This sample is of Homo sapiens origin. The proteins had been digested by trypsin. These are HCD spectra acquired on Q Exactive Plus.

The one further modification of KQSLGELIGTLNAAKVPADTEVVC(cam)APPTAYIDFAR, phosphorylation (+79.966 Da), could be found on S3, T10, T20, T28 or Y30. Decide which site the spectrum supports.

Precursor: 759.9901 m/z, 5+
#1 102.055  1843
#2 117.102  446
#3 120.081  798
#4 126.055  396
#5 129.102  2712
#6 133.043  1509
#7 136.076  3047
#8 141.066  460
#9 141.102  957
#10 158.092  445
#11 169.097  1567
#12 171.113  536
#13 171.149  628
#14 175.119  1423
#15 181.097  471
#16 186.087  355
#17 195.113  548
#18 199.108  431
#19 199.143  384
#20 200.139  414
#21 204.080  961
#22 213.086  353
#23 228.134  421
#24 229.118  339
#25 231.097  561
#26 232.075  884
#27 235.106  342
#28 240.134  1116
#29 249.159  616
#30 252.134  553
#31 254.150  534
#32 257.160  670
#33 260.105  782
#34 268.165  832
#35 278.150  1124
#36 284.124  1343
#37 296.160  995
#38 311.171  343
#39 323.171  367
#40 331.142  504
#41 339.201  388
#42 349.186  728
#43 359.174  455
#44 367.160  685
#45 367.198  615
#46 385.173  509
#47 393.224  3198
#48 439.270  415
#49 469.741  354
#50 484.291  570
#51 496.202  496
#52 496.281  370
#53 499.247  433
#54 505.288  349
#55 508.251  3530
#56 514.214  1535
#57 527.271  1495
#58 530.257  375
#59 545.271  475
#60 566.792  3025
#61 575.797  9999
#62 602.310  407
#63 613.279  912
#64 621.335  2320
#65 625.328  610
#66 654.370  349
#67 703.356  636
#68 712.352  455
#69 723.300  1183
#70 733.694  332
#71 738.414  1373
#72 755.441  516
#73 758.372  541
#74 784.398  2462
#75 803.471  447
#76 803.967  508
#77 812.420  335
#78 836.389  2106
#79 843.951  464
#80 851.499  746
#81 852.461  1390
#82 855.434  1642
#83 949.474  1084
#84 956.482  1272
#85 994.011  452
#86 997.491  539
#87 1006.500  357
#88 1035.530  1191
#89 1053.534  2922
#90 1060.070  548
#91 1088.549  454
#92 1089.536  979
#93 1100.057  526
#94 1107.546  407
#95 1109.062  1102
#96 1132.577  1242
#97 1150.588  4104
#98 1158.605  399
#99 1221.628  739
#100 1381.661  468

Modification site S3, peptide KQS(ph)LGELIGTLNAAKVPADTEVVC(cam)APPTAYIDFAR. Looking at b6 at 723.300, b7 at 836.389 and b8 at 949.474, the match is with S3, not with T10. b6 at 723.300, b7 at 836.389 and b16²⁺ at 852.461 can be matched with the modification on S3, but not with it on T20. Take y10²⁺ at 575.797, y9 at 1053.534 and y10 at 1150.588: this evidence fits S3 and not T28.

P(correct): 99%
Assignments:
imm(E) 102.055
b2-H2O²⁺ 120.081
imm(C(cam)) 133.043
imm(Y) 136.076
internal PA-CO 141.102
y1-NH3 158.092
internal PA 169.097
internal LG 171.113
internal VV-CO 171.149
y1 175.119
internal PT-H2O 181.097
internal NA 186.087
internal PP 195.113
internal PT 199.108
internal VV 199.143
internal AK 200.139
internal C(cam)A-CO 204.080
internal TE-H2O 213.086
internal LN 228.134
internal EV 229.118
internal TE 231.097
internal C(cam)A 232.075
internal AY 235.106
b2-NH3 240.134
b2 257.160
internal VC(cam) 260.105
internal VPA 268.165
internal PPT-H2O 278.150
internal PAD 284.124
internal PPT 296.160
y5²⁺ 311.171
internal VC(cam)A 331.142
internal VVC(cam) 359.174
internal APPT 367.198
internal PADT 385.173
y3 393.224
b4-H3PO4 439.270
y8-H2O²⁺ 469.741
b10-H3PO4²⁺ 505.288
y4 508.251
internal PADTE 514.214
y9²⁺ 527.271
internal PPTAY 530.257
b10-H2O²⁺ 545.271
y10-H2O²⁺ 566.792
y10²⁺ 575.797
b11-NH3²⁺ 602.310
internal PADTEV 613.279
y5 621.335
b6-H3PO4 625.328
b13-H3PO4²⁺ 654.370
b13²⁺ 703.356
b6 723.300
b7-H3PO4 738.414
y6 784.398
b16-H3PO4²⁺ 803.471
b16-H3PO4²⁺ 13C 803.967
b7 836.389
b16-NH3²⁺ 843.951
b8-H3PO4 851.499
b16²⁺ 852.461
y7 855.434
b8 949.474
y8 956.482
b19²⁺ 994.011
b9 1006.500
y9-H2O 1035.530
y9 1053.534
b21-H3PO4²⁺ 1060.070
b10-H2O 1089.536
b21-H2O²⁺ 1100.057
b10 1107.546
b21²⁺ 1109.062
y10-H2O 1132.577
y10 1150.588
b22²⁺ 1158.605
y11 1221.628
y12 1381.661